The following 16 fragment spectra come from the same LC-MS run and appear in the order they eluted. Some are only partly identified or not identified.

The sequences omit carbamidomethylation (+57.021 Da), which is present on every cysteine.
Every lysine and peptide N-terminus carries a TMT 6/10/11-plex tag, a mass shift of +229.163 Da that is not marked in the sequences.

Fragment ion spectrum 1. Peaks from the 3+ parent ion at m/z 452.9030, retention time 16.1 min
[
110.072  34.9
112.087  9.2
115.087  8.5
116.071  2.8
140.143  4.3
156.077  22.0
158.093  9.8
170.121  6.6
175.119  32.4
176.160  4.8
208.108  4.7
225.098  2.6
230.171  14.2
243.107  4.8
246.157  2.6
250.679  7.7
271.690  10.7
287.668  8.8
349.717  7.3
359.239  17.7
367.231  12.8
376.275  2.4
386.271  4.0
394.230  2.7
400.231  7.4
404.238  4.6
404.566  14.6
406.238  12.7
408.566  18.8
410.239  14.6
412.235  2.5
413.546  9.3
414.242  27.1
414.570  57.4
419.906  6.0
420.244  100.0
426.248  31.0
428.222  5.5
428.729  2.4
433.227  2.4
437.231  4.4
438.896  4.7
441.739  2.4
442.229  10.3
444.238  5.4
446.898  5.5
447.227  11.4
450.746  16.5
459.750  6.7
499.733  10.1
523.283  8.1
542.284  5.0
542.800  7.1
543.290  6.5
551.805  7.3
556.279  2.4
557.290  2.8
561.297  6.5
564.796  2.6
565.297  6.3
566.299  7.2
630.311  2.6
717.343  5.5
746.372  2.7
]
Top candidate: RRSS(ph)SDLAR [0.70]; or RRS(ph)SSDLAR [0.25]
The peaks do not settle the modification site.
What each peak is (best match): 112.087: R-NH3 immonium, 158.093: y1-NH3, 175.119: y1, 230.171: intact tag, 246.157: y2, 271.690: b2^2+, 349.717: b4-H3PO4^2+, 359.239: y3, 386.271: b1, 420.244: p-H3PO4^3+, 437.231: y8-H3PO4^2+, 446.898: p-H2O^3+, 447.227: p-NH3^3+, 450.746: b6-H3PO4^2+, 499.733: b6^2+, 542.800: b8-H3PO4^2+, 543.290: y5-H2O, 556.279: b7^2+, 561.297: y5, 717.343: y7-H3PO4

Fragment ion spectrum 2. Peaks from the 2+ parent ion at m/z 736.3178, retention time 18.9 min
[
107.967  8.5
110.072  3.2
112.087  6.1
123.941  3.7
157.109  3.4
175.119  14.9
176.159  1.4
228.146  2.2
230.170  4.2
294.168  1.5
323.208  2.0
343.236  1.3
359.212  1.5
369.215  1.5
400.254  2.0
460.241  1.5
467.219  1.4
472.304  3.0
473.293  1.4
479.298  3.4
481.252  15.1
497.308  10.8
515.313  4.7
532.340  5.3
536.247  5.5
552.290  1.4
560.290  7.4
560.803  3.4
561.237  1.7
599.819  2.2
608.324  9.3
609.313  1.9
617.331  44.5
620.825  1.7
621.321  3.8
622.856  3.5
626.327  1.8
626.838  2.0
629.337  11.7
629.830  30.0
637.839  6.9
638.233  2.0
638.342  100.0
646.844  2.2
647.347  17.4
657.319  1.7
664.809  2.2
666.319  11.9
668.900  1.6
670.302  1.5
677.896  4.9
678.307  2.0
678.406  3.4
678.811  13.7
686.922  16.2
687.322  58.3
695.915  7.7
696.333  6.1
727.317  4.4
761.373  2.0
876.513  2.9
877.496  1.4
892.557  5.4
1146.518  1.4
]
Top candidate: ERS(ph)RS(ph)YER [0.95]
Elemental formula: C51[13C]4H93N18[15N]O24P2
Stretches of unproven order: S3-S5, Y6-E7
What each peak is: 112.087: R-NH3 immonium, 157.109: y1-H2O, 175.119: y1, 230.170: intact tag, 359.212: b1, 467.219: y3, 497.308: b2-H2O, 515.313: b2, 536.247: y4-H3PO4, 687.322: p-H3PO4^2+, 727.317: p-H2O^2+

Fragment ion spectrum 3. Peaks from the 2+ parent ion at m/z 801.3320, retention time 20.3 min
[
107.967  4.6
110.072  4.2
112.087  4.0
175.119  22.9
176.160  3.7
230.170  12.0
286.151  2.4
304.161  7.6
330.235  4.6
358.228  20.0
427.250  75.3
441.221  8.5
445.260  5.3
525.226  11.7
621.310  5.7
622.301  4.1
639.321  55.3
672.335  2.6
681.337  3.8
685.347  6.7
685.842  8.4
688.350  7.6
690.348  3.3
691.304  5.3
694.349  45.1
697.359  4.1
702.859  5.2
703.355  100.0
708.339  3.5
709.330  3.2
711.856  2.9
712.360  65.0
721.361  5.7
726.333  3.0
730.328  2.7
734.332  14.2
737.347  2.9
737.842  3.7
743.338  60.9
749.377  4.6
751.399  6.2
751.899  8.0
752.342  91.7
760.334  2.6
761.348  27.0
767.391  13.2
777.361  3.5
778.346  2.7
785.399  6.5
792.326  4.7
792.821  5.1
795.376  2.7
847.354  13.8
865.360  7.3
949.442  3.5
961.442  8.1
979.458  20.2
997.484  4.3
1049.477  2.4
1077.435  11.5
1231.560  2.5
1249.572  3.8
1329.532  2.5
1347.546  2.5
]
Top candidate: QS(ph)PSSS(ph)PTHER [0.75]; or QS(ph)PS(ph)SSPTHER [0.10]; or QS(ph)PSS(ph)SPTHER [0.10]
The peaks do not settle the modification site.
What each peak is (best match): 110.072: H immonium, 112.087: R-NH3 immonium, 175.119: y1, 230.170: intact tag, 286.151: y2-H2O, 304.161: y2, 330.235: a1, 358.228: b1, 427.250: b2-H3PO4, 441.221: y3, 525.226: b2, 621.310: y5-H2O, 639.321: y5, 691.304: b4-H2O, 708.339: y6-H3PO4, 752.342: p-H3PO4^2+, 792.326: p-H2O^2+, 792.821: p-NH3^2+, 795.376: y7-H3PO4, 865.360: b6-H3PO4, 979.458: y9-H3PO4, 1077.435: y9

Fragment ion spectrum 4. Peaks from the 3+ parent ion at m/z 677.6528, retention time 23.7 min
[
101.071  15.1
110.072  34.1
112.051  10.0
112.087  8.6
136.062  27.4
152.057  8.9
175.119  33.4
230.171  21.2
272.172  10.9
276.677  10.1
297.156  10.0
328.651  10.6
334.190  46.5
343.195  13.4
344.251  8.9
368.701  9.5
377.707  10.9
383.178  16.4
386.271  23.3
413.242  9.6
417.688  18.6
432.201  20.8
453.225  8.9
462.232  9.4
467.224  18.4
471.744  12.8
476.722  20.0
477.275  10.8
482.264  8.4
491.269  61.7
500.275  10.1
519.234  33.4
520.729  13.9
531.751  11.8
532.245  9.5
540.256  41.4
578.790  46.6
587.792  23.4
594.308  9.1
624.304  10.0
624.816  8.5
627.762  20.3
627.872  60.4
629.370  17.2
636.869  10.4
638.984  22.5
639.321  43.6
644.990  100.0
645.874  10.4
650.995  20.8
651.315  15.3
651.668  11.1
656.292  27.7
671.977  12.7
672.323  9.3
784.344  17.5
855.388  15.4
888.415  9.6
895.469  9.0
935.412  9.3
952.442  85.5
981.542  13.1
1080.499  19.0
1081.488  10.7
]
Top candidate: RPS(ph)DSVQPAQHSPCR [0.99]
Elemental formula: C77[13C]4H133N27[15N]O29PS
Stretches of unproven order: P2-D4, S5-V6, P13-C14
What each peak is: 101.071: Q immonium, 110.072: H immonium, 112.087: R-NH3 immonium, 175.119: y1, 230.171: intact tag, 276.677: b3-H3PO4^2+, 297.156: internal-QPA, 328.651: y5^2+, 334.190: b4-H3PO4^2+, 377.707: b5-H3PO4^2+, 383.178: b4^2+, 386.271: b1, 417.688: b5-H2O^2+, 432.201: y3, 467.224: b6-H2O^2+, 476.722: y8^2+, 491.269: b7-H3PO4^2+, 519.234: y4, 532.245: y9-NH3^2+, 540.256: b7^2+, 624.304: b9^2+, 644.990: p-H3PO4^3+, 656.292: y5, 671.977: p-NH3^3+, 784.344: y6, 855.388: y7, 935.412: y8-NH3, 952.442: y8, 1080.499: y9

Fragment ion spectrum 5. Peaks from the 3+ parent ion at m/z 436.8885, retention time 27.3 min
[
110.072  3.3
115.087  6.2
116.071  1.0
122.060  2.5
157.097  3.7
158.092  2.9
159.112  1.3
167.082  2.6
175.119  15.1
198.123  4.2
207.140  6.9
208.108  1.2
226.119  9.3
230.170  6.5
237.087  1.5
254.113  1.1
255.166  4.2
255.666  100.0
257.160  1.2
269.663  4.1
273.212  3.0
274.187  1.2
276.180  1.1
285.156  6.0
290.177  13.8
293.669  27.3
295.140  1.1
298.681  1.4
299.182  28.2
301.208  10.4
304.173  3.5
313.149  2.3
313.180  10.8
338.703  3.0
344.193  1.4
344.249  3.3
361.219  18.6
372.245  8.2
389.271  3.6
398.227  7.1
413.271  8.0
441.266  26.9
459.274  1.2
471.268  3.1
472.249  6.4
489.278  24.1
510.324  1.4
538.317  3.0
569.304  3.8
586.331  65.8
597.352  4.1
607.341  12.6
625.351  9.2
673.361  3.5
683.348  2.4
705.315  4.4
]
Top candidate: AAS(ph)PSPQSVR [0.98]
Elemental formula: C49[13C]4H91N15[15N]O20P
Stretches of unproven order: S3-P4
What each peak is: 158.092: y1-NH3, 175.119: y1, 198.123: internal-PQ-CO, 226.119: internal-PQ, 230.170: intact tag, 257.160: y2-NH3, 273.212: a1, 274.187: y2, 285.156: y5-NH3^2+, 293.669: y5^2+, 295.140: internal-SPQ-H2O, 301.208: b1, 313.149: internal-SPQ, 344.193: y3-NH3, 344.249: a2, 361.219: y3, 372.245: b2, 441.266: b3-H3PO4, 471.268: y4-H2O, 472.249: y4-NH3, 489.278: y4, 538.317: b4-H3PO4, 569.304: y5-NH3, 586.331: y5, 625.351: b5-H3PO4, 673.361: y6, 705.315: b5-H2O

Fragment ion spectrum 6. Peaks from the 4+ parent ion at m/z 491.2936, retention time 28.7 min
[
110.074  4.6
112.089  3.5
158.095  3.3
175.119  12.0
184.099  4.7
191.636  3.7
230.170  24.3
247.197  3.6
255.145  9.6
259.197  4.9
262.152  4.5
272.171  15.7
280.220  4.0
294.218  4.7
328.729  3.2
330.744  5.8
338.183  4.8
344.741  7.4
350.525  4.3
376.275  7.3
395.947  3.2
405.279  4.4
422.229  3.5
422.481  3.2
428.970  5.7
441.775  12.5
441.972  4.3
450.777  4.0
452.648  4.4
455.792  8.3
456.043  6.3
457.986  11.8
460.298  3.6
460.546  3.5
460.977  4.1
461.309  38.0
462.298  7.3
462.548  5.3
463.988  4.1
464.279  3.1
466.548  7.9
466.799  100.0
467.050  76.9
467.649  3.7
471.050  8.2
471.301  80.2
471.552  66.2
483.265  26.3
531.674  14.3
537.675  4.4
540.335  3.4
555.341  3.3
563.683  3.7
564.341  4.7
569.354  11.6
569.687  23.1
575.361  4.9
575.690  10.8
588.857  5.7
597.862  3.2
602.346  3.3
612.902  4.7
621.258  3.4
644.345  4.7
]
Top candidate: KTPAKVS(ph)PNPR [0.95]
Elemental formula: C76[13C]12H152N20[15N]3O24P
Stretches of unproven order: P3-K5, V6-S7, P8-N9
What each peak is: 158.095: y1-NH3, 175.119: y1, 230.170: intact tag, 255.145: y2-NH3, 272.171: y2, 294.218: b1^2+, 344.741: b2^2+, 405.279: b5^3+, 466.799: p-H3PO4^4+, 467.050: p-H3PO4^4+ M+1, 483.265: y4, 540.335: y8-H3PO4^2+, 588.857: y9-H3PO4^2+

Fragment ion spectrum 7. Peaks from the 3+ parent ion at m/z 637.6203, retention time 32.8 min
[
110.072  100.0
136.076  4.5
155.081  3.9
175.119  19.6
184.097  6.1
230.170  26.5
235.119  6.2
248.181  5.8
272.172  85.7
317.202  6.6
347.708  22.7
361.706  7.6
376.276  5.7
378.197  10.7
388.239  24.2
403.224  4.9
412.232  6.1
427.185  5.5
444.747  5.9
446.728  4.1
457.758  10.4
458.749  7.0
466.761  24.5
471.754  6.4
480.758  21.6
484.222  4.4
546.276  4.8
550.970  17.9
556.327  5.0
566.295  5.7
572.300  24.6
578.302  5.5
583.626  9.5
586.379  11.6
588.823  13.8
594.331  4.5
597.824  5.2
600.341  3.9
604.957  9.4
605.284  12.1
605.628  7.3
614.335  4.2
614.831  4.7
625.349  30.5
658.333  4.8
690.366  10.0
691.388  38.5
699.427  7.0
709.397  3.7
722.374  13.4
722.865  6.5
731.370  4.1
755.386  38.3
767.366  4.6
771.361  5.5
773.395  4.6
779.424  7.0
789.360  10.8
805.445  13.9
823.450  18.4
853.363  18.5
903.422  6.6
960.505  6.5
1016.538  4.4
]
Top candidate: SAPAS(ph)PTHPGLM(ox)S(ph)PR [0.98]
Elemental formula: C72[13C]4H126N21[15N]O29P2S
Stretches of unproven order: P3-A4, S5-H8, P9-S13
What each peak is: 110.072: H immonium, 155.081: internal-PG, 175.119: y1, 230.170: intact tag, 235.119: internal-HP, 272.172: y2, 317.202: b1, 378.197: y7-H3PO4^2+, 388.239: b2, 427.185: y7^2+, 446.728: y8-H3PO4^2+, 480.758: b8-H3PO4^2+, 556.327: b4, 604.957: p-H3PO4^3+, 614.335: b11-H3PO4^2+, 614.831: b11-H3PO4^2+ M+1, 625.349: b5-H3PO4, 658.333: y6-H3PO4, 755.386: y7-H3PO4, 771.361: b13-H3PO4^2+, 789.360: y7-CH4SO, 823.450: b7-H3PO4, 853.363: y7, 903.422: b7-H2O, 960.505: b8-H3PO4

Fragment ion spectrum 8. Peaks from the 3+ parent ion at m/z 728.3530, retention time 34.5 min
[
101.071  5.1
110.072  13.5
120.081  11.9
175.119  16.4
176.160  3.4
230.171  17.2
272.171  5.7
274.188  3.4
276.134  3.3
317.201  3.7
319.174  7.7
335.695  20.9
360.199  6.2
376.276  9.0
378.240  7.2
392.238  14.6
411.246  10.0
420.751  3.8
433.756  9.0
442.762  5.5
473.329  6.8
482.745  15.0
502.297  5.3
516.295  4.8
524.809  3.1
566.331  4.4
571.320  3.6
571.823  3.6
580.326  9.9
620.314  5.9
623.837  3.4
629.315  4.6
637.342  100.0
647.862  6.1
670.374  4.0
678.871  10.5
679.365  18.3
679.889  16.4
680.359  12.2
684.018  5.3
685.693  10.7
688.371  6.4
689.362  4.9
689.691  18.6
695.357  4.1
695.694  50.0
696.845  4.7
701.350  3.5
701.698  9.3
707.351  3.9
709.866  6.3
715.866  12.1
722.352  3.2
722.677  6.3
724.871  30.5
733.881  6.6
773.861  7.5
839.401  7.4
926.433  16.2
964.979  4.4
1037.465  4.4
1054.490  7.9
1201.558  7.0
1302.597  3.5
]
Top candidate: RQSS(ph)LTFQSSDPEHVR [0.75]; or RQS(ph)SLTFQSSDPEHVR [0.25]
The peaks do not settle the modification site.
What each peak is (best match): 101.071: Q immonium, 110.072: H immonium, 120.081: F immonium, 175.119: y1, 230.171: intact tag, 274.188: y2, 276.134: internal-FQ, 319.174: y5^2+, 335.695: b4-H3PO4^2+, 392.238: b5-H3PO4^2+, 411.246: y3, 442.762: b6-H3PO4^2+, 482.745: b6-H2O^2+, 516.295: b7-H3PO4^2+, 580.326: b8-H3PO4^2+, 620.314: y5-NH3, 623.837: b9-H3PO4^2+, 629.315: b8^2+, 637.342: y5, 695.694: p-H3PO4^3+, 722.352: p-H2O^3+, 722.677: p-NH3^3+, 724.871: b11-H3PO4^2+, 773.861: b11^2+, 839.401: y7, 926.433: y8, 1037.465: y9-NH3, 1054.490: y9, 1201.558: y10, 1302.597: y11

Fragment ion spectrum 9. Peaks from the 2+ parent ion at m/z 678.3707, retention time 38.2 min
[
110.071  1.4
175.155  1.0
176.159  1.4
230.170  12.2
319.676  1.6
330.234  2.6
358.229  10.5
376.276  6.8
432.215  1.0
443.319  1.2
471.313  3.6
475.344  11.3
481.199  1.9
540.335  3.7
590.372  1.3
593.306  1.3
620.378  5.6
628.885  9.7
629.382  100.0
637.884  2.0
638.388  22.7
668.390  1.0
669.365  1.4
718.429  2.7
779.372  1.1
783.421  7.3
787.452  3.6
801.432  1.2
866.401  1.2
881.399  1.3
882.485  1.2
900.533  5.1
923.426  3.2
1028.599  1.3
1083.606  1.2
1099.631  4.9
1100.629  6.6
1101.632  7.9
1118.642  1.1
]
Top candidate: QIS(ph)QDVK [0.99]
Elemental formula: C50[13C]8H101N12[15N]2O20P
Stretches of unproven order: none
What each peak is: 230.170: intact tag, 330.234: a1, 358.229: b1, 376.276: y1, 443.319: a2, 471.313: b2, 475.344: y2, 540.335: b3-H3PO4, 590.372: y3, 629.382: p-H3PO4^2+, 668.390: b4-H3PO4, 669.365: p-H2O^2+, 718.429: y4, 783.421: b5-H3PO4, 787.452: y5-H3PO4, 881.399: b5, 882.485: b6-H3PO4, 900.533: y6-H3PO4

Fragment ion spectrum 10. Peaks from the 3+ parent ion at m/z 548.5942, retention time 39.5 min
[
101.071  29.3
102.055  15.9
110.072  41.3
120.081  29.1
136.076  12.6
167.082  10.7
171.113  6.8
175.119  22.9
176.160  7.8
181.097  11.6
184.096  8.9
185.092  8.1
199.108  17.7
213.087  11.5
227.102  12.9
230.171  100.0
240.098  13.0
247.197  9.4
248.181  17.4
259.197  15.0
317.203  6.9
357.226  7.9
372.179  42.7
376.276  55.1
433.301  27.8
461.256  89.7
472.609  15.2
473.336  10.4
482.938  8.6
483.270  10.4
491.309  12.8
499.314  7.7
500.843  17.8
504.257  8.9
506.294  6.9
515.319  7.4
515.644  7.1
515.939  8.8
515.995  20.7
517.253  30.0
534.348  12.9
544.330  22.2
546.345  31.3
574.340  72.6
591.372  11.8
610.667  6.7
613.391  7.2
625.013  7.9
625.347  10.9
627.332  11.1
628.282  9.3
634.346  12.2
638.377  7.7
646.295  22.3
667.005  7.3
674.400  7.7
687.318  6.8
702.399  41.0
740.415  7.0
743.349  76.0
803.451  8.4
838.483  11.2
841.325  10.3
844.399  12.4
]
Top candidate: SSGLQTPECLS(ph)R [0.99]
Elemental formula: C61[13C]4H112N18[15N]O26PS
Stretches of unproven order: S2-G3, P7-S11
What each peak is: 101.071: Q immonium, 102.055: E immonium, 175.119: y1, 230.171: intact tag, 317.203: b1, 357.226: y3-H3PO4, 372.179: y6-H3PO4^2+, 461.256: b3, 515.939: p-H3PO4^3+, 517.253: y4-H3PO4, 546.345: a4, 574.340: b4, 646.295: y5-H3PO4, 674.400: a5, 702.399: b5, 743.349: y6-H3PO4, 803.451: b6, 841.325: y6, 844.399: y7-H3PO4

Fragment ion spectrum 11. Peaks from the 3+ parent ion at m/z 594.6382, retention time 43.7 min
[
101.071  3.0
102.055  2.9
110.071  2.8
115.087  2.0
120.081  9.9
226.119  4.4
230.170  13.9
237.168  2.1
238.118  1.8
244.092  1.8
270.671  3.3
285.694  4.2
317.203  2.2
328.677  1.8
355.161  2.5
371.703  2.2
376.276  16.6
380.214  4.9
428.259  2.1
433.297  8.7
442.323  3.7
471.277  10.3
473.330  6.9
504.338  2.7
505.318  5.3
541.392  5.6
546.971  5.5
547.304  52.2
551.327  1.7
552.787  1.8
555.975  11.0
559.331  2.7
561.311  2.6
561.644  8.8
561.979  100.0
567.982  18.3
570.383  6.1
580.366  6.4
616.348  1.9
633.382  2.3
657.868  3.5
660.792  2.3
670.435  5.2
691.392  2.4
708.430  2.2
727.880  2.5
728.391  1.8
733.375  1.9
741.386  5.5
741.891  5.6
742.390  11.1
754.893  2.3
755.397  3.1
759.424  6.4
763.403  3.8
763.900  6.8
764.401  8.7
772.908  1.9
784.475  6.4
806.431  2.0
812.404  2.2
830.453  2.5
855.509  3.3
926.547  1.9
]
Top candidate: STS(ph)REGFQFGK [0.55]; or ST(ph)SREGFQFGK [0.35]; or S(ph)TSREGFQFGK [0.05]
The peaks do not settle the modification site.
What each peak is (best match): 101.071: Q immonium, 102.055: E immonium, 120.081: F immonium, 230.170: intact tag, 317.203: b1, 376.276: y1, 433.297: y2, 552.787: b8-H3PO4^2+, 561.979: p-H3PO4^3+, 580.366: y3, 691.392: y4-NH3, 708.430: y4

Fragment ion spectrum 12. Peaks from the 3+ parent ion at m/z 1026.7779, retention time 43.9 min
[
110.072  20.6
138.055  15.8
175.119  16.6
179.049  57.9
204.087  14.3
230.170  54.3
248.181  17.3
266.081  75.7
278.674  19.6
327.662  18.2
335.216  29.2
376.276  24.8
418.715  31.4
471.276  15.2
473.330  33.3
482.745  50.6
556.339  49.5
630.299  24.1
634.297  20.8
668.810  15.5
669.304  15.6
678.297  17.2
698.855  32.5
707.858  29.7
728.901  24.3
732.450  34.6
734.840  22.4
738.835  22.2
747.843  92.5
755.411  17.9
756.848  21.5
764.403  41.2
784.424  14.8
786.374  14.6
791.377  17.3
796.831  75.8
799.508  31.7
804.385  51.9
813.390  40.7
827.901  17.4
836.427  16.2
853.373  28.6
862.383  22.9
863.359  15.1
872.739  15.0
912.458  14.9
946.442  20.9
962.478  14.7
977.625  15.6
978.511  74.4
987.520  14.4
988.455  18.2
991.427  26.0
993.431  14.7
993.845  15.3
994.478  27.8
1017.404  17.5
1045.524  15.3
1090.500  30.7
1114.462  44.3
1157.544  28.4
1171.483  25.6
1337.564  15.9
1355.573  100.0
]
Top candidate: S(ph)RTLS(ph)QSSESGTLPSGPPGHTMEVSC [0.70]; or SRT(ph)LS(ph)QSSESGTLPSGPPGHTMEVSC [0.20]
The peaks do not settle the modification site.
What each peak is (best match): 110.072: H immonium, 179.049: y1, 230.170: intact tag, 266.081: y2, 278.674: b3-H3PO4^2+, 327.662: b3^2+, 335.216: b4-H3PO4^2+, 418.715: b5-H3PO4^2+, 482.745: b6-H3PO4^2+, 556.339: b3-H3PO4, 634.297: b9-H3PO4^2+, 678.297: y13^2+, 734.840: y14^2+, 756.848: b12-H3PO4^2+, 796.831: b12-H2O^2+, 813.390: b13-H3PO4^2+, 836.427: b5-H3PO4, 853.373: b13-H2O^2+, 862.383: b13^2+, 1017.404: y9, 1114.462: y10, 1171.483: y11, 1337.564: y13-H2O, 1355.573: y13

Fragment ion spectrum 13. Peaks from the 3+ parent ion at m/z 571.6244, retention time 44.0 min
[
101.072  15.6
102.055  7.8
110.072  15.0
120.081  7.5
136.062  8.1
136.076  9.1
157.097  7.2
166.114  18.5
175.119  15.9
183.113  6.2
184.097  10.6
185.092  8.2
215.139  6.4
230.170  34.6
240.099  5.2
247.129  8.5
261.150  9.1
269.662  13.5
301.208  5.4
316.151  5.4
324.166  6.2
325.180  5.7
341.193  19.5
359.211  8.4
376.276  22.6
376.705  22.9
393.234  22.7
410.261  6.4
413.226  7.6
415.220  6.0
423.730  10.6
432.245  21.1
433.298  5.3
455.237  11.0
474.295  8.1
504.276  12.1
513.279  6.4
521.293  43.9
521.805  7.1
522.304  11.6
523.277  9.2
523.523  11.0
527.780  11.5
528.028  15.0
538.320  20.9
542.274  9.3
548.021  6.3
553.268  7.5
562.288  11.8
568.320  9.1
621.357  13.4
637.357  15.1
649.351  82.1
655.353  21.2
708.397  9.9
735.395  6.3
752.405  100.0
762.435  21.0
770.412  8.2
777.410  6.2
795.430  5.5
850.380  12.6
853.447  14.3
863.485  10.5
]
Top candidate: YQQITPSINPS(ph)R [0.99]
Elemental formula: C69[13C]4H119N19[15N]O25P
Stretches of unproven order: P6-S11
What each peak is: 101.072: Q immonium, 136.076: Y immonium, 157.097: internal-PS-CO, 175.119: y1, 185.092: internal-PS, 215.139: internal-IT, 230.170: intact tag, 341.193: y3-H3PO4, 376.705: y7-H3PO4^2+, 393.234: b1, 455.237: y4-H3PO4, 521.293: b2, 568.320: y5-H3PO4, 621.357: a3, 649.351: b3, 655.353: y6-H3PO4, 752.405: y7-H3PO4, 762.435: b4, 850.380: y7, 853.447: y8-H3PO4, 863.485: b5

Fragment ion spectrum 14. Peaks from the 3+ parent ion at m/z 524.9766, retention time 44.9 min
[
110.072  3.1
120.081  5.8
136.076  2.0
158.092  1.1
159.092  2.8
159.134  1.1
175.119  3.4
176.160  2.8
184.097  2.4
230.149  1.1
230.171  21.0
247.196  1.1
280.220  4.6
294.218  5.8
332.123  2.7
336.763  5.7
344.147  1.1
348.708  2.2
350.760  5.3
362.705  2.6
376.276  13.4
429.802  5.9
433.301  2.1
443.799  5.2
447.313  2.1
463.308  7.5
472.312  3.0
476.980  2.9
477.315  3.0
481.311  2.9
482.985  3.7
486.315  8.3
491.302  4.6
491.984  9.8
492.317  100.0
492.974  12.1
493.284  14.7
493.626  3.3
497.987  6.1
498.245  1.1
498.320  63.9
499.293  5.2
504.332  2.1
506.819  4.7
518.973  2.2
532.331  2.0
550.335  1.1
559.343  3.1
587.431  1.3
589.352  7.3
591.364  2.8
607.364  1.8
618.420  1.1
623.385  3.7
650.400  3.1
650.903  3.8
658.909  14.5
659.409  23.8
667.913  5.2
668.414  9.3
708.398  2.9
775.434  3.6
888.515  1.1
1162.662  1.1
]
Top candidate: KLWGS(ph)SK [0.98]
Elemental formula: C61[13C]12H121N13[15N]3O19P
Stretches of unproven order: none
What each peak is: 159.092: W immonium, 230.171: intact tag, 294.218: b1^2+, 350.760: b2^2+, 376.276: y1, 443.799: b3^2+, 463.308: y2, 472.312: b4^2+, 492.317: p-H3PO4^3+, 506.819: b5-H3PO4^2+, 518.973: p-H2O^3+, 532.331: y3-H3PO4, 550.335: b6-H3PO4^2+, 587.431: b1, 589.352: y4-H3PO4, 775.434: y5-H3PO4, 888.515: y6-H3PO4

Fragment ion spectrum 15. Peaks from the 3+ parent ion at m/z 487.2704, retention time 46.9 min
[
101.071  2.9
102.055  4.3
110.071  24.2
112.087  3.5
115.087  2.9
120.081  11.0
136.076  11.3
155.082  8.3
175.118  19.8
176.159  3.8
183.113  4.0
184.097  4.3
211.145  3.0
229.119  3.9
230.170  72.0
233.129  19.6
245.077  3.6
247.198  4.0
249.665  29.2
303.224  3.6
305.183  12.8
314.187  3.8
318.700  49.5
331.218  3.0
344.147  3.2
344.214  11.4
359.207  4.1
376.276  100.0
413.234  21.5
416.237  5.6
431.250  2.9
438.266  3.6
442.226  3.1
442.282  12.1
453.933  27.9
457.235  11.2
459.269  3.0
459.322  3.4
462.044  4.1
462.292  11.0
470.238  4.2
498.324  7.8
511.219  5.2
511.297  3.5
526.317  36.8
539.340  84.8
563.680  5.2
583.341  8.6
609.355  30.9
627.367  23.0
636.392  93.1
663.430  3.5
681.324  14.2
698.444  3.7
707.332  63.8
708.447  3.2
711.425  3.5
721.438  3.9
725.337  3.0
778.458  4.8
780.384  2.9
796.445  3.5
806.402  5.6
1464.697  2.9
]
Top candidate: NS(ph)ITVPYK [0.99]
Elemental formula: C58[13C]8H109N12[15N]2O20P
Stretches of unproven order: S2-T4
What each peak is: 136.076: Y immonium, 230.170: intact tag, 318.700: y3^2+, 344.214: b1, 376.276: y1, 413.234: b2-H3PO4, 526.317: b3-H3PO4, 539.340: y2, 627.367: b4-H3PO4, 636.392: y3, 707.332: b4-H2O, 725.337: b4, 806.402: b5-H2O

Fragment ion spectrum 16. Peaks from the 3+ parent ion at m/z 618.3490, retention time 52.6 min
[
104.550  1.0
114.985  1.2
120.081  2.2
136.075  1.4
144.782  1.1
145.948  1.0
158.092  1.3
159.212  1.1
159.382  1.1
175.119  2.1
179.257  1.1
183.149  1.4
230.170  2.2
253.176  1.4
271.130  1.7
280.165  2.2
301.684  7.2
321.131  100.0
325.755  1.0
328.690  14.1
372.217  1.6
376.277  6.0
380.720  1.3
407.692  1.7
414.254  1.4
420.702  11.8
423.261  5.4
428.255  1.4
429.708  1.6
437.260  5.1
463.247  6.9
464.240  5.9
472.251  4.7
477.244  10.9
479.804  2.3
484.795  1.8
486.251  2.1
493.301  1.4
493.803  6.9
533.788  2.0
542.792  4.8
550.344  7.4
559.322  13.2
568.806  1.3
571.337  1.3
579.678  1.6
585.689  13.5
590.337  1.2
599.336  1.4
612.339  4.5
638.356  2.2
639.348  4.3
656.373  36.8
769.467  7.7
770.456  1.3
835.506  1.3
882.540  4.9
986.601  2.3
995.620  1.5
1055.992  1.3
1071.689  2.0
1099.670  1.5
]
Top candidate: RFS(ph)GTLLLPPLSSR [0.90]; or RFSGT(ph)LLLPPLSSR [0.05]
The peaks do not settle the modification site.
Elemental formula: C78[13C]4H139N21[15N]O24P
Stretches of unproven order: R1-T5, P10-S13
What each peak is (best match): 120.081: F immonium, 158.092: y1-NH3, 175.119: y1, 230.170: intact tag, 280.165: y5^2+, 301.684: b3-H3PO4^2+, 328.690: y6^2+, 380.720: b5-H3PO4^2+, 420.702: b5-H2O^2+, 429.708: b5^2+, 437.260: b6-H3PO4^2+, 477.244: b6-H2O^2+, 486.251: b6^2+, 493.803: b7-H3PO4^2+, 533.788: b7-H2O^2+, 542.792: b7^2+, 550.344: b8-H3PO4^2+, 559.322: y5, 585.689: p-H3PO4^3+, 590.337: b8-H2O^2+, 599.336: b8^2+, 612.339: p-H2O^3+, 638.356: y6-H2O, 639.348: y6-NH3, 656.373: y6, 769.467: y7, 882.540: y8, 986.601: b7-H3PO4, 995.620: y9, 1099.670: b8-H3PO4

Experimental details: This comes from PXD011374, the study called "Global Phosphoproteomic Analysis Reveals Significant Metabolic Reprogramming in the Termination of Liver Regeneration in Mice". Taxon: Mus musculus. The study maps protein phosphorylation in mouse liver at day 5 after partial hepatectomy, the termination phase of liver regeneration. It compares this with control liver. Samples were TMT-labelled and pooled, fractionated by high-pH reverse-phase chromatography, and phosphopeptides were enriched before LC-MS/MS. Sample details: material: liver; extract: phosphopeptides (IMAC enrichment). Digest: trypsin. Instrument and fragmentation method: Q Exactive Plus, HCD.